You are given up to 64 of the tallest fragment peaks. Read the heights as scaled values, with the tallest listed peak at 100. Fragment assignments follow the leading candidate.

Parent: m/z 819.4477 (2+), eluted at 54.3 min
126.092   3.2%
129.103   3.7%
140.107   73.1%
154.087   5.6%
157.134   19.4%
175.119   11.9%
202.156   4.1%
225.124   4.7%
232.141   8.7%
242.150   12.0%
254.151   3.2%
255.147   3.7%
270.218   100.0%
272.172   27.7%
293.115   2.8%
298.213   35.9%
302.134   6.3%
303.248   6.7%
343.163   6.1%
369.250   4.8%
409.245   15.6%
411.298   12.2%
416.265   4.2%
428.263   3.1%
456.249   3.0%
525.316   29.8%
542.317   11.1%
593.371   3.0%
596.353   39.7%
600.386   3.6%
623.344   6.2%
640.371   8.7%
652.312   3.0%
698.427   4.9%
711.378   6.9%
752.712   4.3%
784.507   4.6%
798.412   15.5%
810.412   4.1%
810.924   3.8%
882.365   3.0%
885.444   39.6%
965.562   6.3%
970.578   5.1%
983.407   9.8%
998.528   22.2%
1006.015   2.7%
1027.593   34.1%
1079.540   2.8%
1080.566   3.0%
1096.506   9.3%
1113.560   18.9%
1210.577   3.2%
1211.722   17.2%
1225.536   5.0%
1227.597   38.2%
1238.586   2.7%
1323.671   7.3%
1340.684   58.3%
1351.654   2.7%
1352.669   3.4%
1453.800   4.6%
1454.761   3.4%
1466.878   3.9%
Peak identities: 175.119 [y1 +R], 272.172 [y2 +P], 428.263 [y4 +GV], 525.316 [y5 +P], 596.353 [y6 +A], 711.378 [y7 +D], 798.412 [y8 +S], 885.444 [y9 +S], 998.528 [y10 +L], 1227.597 [y12 +ND], 1340.684 [y13 +L], 298.213 [b2 +K(prop)I], 411.298 [b3 +L], 640.371 [b5 +ND], 255.147 [y2-NH3], 1210.577 [y12-NH3], 623.344 [b5-NH3], 157.134 [a1], 270.218 [a2], 254.151 [internal-PGV], 343.163 [internal-LND], 456.249 [internal-ILND]
Peptide matches:
1. K(prop)ILNDLSSDAPGVPR | 90%
Modified residues: propionylation on K1
Theoretical neutral mass: 1636.8784 Da
Precursor error: +1.5 ppm
Explained intensity: 59%
Backbone bonds with an ion: 11 of 14
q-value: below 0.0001
Measured neutral mass: 1636.881 Da

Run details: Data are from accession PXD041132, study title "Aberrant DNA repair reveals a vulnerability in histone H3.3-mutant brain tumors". This one is from Homo sapiens. Experimental condition: strain: U2OS; material: cells (histone gel bands from total extract). Enzymatic digestion was performed using trypsin. The measurements used Q Exactive HF as the mass spectrometer and HCD for fragmentation.